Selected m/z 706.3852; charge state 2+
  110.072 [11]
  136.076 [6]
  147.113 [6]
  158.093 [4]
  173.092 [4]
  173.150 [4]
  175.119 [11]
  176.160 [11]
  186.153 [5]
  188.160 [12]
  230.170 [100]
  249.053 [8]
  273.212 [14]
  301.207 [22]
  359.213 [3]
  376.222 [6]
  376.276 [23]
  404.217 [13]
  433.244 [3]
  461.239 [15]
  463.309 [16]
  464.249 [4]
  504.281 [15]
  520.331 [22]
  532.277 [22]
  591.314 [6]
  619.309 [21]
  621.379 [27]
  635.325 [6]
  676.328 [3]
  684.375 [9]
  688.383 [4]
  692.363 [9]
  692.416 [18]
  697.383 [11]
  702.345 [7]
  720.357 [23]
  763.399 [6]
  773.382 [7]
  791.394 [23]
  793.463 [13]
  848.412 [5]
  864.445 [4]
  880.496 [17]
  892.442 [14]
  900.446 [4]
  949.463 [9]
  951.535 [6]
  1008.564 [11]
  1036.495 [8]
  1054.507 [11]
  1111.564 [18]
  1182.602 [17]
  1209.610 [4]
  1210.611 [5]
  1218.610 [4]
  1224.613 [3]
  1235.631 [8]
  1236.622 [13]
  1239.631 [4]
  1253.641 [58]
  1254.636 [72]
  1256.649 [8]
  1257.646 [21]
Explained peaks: 173.092 -> int. TA, 230.170 -> intact tag, 273.212 -> a1, 301.207 -> b1, 376.222 -> a2, 376.276 -> y1, 404.217 -> b2, 433.244 -> a3, 461.239 -> b3, 463.309 -> y2, 504.281 -> a4, 520.331 -> y3, 532.277 -> b4, 591.314 -> a5, 619.309 -> b5, 621.379 -> y4, 692.363 -> a6, 692.416 -> y5, 697.383 -> parent-18^2, 702.345 -> b6-18, 720.357 -> b6, 763.399 -> a7, 773.382 -> b7-18, 791.394 -> b7, 793.463 -> y6, 864.445 -> a8, 880.496 -> y7, 892.442 -> b8, 949.463 -> b9, 951.535 -> y8, 1008.564 -> y9, 1036.495 -> b10, 1111.564 -> y10
Candidate: (tmt)-ACGASTATGSK(tmt)
Assignment confidence: 0.99
Calculated mass: 1410.7543 Da | Mass error: +1.1 ppm | Matched intensity: 61% | Bond coverage: 10 of 10 | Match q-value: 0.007 | Measured neutral mass: 1410.756 Da

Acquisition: The material is from Drosophila melanogaster. Recorded for this sample: extract: iPOND streptavidin pull-down of EdU-labelled nascent chromatin; multiplexed conditions: EdU pulse and thymidine chase replicates. The peptides result from digestion with trypsin. Method used for fragmentation: HCD.